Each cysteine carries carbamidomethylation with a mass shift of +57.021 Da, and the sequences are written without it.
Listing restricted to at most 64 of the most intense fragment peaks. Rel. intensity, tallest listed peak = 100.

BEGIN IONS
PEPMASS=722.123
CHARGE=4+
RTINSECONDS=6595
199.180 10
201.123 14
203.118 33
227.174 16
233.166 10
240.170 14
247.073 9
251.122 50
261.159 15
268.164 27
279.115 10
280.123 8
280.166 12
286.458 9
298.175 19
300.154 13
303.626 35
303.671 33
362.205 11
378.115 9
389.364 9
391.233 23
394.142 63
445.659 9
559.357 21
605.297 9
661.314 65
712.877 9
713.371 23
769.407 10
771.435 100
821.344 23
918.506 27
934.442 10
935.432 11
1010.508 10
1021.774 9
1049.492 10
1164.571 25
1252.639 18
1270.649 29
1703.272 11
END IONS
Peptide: no peptide assigned

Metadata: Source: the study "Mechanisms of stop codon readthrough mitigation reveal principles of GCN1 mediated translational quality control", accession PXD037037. Species in the dataset: Caenorhabditis elegans and Homo sapiens. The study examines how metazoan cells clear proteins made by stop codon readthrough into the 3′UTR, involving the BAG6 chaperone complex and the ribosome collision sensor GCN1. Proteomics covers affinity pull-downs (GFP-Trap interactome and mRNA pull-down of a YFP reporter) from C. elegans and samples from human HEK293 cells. Peptides were produced with trypsin as the protease. Precursors were fragmented using HCD; instrument: Q Exactive HF.